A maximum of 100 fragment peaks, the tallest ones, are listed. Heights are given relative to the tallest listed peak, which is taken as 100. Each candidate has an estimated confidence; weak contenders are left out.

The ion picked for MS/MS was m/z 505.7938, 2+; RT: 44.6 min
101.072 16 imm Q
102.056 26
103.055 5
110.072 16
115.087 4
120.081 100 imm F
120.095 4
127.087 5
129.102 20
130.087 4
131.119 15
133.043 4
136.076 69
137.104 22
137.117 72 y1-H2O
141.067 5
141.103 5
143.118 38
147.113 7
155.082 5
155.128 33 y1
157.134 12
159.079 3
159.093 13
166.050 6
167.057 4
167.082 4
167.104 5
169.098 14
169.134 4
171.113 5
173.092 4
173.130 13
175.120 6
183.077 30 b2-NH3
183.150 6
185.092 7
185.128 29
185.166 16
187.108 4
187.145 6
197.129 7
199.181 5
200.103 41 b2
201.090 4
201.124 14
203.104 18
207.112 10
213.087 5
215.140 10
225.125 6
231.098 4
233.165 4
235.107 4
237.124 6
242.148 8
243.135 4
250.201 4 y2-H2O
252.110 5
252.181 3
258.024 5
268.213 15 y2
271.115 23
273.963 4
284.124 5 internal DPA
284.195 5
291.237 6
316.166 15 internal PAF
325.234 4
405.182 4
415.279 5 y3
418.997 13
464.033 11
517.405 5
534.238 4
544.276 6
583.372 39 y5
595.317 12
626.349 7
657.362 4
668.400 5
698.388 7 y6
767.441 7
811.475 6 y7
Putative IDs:
1. AQLDPAFIK[Label:13C(6)15N(2)] | 99%
Modifications: a heavy SILAC label on K9; Chemical formula: C41[13C]6H75N9[15N]2O13; Monoisotopic mass: 1009.5688 Da; Cleavages seen: 6 of 8; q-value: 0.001; Neutral mass: 1009.573 Da

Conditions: Sample details: organism: Homo sapiens; hepatitis C virus; strain: Huh7.5; material: cell lysate streptavidin pull-down; extract: biotinylated proteins, streptavidin enrichment, in-gel trypsin digest. The protein sample was treated with trypsin for digestion. MS instrument: Q Exactive | fragmentation: HCD.